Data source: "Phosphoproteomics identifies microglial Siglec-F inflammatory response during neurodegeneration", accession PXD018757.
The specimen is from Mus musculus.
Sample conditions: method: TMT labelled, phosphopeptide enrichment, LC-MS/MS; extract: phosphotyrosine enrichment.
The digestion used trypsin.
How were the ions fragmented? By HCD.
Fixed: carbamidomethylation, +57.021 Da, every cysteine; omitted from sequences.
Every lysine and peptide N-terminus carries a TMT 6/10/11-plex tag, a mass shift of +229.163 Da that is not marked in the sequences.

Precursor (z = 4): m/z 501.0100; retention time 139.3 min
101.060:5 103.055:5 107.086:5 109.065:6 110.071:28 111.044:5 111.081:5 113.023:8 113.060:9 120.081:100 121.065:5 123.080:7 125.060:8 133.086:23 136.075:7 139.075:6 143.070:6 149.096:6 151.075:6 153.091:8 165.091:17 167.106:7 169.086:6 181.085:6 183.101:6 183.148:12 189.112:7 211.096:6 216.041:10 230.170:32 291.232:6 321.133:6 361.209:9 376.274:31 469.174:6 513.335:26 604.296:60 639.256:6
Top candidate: MQDFPIY(+79.97)ANVHK
P(correct): 0.90
Modifications: phosphorylation on Y7; Precursor error: +5.6 ppm; Explained intensity: 60%; Cleavages seen: 4 of 11; From protein: Arf-GAP with Rho-GAP domain, ANK repeat and PH domain-containing protein 2 (Arap2, Q8BZ05); Location: 71-82; Protein's organism: Mus musculus
Assignments: 120.081 [imm(F)]; 604.296 [b3]; 230.170 [intact tag]; 376.274 [y1]; 110.071 [imm(H)]; 513.335 [y2]; 216.041 [imm(Y(ph))]; 361.209 [b1]; 136.075 [imm(Y)]; 639.256 [internal PIY(+79.97)AN]